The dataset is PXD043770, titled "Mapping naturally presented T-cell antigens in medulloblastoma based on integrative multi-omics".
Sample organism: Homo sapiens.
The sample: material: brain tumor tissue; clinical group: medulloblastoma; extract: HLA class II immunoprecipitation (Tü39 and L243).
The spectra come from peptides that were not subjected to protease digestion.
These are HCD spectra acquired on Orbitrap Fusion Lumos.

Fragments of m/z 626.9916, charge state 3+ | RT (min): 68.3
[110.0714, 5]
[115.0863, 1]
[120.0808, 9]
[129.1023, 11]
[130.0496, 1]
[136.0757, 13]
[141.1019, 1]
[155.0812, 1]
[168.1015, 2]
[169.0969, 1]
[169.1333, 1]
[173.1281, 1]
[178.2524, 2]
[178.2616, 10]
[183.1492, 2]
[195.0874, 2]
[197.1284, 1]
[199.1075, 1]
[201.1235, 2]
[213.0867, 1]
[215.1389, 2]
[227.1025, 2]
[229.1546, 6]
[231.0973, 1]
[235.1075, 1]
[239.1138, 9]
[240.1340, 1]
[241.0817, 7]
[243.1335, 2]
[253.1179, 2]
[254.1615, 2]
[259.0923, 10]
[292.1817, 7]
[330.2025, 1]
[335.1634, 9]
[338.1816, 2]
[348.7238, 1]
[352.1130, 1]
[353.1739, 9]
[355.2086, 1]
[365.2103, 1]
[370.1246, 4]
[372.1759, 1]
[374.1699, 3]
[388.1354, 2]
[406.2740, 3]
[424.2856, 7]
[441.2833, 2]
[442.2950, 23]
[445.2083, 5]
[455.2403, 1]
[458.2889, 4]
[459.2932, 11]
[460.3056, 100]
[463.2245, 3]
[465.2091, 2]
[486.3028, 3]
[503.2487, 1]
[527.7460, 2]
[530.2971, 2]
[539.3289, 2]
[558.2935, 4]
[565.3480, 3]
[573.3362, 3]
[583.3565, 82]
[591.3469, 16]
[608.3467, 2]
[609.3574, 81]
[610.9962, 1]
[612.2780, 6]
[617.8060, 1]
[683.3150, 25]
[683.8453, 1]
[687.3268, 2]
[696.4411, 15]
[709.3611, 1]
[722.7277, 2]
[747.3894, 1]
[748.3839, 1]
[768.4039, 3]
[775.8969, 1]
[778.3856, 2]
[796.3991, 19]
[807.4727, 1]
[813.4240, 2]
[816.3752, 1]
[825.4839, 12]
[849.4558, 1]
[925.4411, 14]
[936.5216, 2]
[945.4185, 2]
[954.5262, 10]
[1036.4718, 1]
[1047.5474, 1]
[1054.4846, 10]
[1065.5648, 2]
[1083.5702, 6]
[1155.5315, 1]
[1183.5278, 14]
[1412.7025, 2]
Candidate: THPEFAIEEELPRTPL
P(correct): 0.99
Mods: none
Error: +0.3 ppm
Bonds covered: 12 of 15
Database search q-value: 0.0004
Protein: Plasma membrane calcium-transporting ATPase 4 (ATP2B4, P23634)
Protein's organism: Homo sapiens
Residues the ladder does not order: T1-H2, P3-E4, P15-L16
Marked peaks: y5 at 583.3565 | b6 at 683.3150 | b7 at 796.3991 | y6 at 696.4411 | b8 at 925.4411 | b10 at 1183.5278 | y7 at 825.4839 | b9 at 1054.4846 | y8 at 954.5262 | immonium F at 120.0808 | b2 at 239.1138 | y5^2 at 292.1817 | y9 at 1083.5702 | y2 at 229.1546 | b5 at 612.2780 | immonium H at 110.0714 | internal PEFA at 445.2083 | internal PEFAI at 558.2935 | internal EEE-H2O at 370.1246 | a7 at 768.4039 | y4 at 486.3028 | b8^2 at 463.2245 | internal PEF at 374.1699 | y5-H2O at 565.3480 | internal EEE at 388.1354 | b4 at 465.2091 | y9-H2O at 1065.5648 | y8-H2O at 936.5216 | b7-H2O at 778.3856 | b9^2 at 527.7460 | y7-H2O at 807.4727 | y6^2 at 348.7238 | internal PRT at 355.2086 | a10 at 1155.5315 | b9-H2O at 1036.4718 | internal IEE at 372.1759 | y3 at 330.2025